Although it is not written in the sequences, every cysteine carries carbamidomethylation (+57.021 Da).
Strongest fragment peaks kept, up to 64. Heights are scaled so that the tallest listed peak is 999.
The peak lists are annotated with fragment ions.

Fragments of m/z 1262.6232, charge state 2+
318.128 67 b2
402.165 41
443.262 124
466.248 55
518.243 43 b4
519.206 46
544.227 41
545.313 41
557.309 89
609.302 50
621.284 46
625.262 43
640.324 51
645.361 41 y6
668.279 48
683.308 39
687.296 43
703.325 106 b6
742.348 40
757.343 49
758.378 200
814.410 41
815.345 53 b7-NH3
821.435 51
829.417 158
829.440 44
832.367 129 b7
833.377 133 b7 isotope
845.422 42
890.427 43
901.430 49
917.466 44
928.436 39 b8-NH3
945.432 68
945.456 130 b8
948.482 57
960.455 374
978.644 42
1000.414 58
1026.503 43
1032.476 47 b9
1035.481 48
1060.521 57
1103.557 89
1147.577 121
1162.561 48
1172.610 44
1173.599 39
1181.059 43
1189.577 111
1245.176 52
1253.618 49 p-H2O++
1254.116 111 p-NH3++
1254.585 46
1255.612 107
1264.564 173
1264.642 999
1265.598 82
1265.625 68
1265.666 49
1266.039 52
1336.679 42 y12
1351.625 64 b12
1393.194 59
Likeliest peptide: MWISNAEISGVYLVMANSNPTVK
Confidence in the match: probable
Calculated mass: 2523.2502 Da; Matched intensity: 19%; Bond coverage: 9 of 22; Neutral mass: 2523.232 Da; Order not fixed by the main ion series: M1-W2, I3-S4, N5-A6, G10-V11, L13-N17, S18-K23

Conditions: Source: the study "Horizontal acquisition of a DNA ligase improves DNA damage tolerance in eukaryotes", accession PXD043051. Sample organism: Adineta vaga. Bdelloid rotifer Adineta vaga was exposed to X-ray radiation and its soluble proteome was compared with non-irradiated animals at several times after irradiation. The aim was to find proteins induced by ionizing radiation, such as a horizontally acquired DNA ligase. Protease: trypsin. The experiment used timsTOF Pro as its mass spectrometer.